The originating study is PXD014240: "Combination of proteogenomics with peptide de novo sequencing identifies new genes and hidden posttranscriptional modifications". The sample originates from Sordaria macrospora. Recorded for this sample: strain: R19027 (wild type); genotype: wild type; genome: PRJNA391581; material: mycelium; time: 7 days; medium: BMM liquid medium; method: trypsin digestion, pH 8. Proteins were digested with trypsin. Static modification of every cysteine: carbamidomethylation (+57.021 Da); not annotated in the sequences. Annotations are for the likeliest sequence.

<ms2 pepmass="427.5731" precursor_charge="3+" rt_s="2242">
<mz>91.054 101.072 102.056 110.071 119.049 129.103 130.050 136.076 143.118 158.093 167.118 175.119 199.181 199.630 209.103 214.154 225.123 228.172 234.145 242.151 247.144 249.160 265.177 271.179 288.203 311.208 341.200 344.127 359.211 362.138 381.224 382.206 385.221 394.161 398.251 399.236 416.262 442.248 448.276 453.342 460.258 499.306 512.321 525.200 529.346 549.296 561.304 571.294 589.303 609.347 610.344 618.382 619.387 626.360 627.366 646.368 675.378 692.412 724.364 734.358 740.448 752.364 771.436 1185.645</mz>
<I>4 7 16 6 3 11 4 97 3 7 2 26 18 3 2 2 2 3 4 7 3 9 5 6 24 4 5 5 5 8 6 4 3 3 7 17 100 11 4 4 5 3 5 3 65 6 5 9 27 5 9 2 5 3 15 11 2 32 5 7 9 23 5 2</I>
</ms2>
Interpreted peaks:
* 175.119 = y1
* 288.203 = y2
* 416.262 = y3
* 529.346 = y4
* 265.177 = y4 2+
* 692.412 = y5
* 228.172 = b2
* 359.211 = b3
* 460.258 = b4
* 589.303 = b5
* 752.364 = b6
* 158.093 = y1-NH3
* 271.179 = y2-NH3
* 398.251 = y3-H2O
* 399.236 = y3-NH3
* 512.321 = y4-NH3
* 675.378 = y5-NH3
* 341.200 = b3-H2O
* 442.248 = b4-H2O
* 571.294 = b5-H2O
* 734.358 = b6-H2O
* 561.304 = a5
* 214.154 = int(LQ-CO)
* 242.151 = int(LQ)
* 344.127 = int(MTE-H2O)
* 362.138 = int(MTE)
* 394.161 = int(TEY)
* 525.200 = int(MTEY)
* 101.072 = imm. Q
* 102.056 = imm. E
* 136.076 = imm. Y
Candidate peptides:
- KVMTEYLQLR - 0.99
Mods: none; Formula: C57H97N15O16S; Theoretical neutral mass: 1279.6958 Da; Explained intensity: 75%; Bonds covered: 8 of 9; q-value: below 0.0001; Measured neutral mass: 1279.697 Da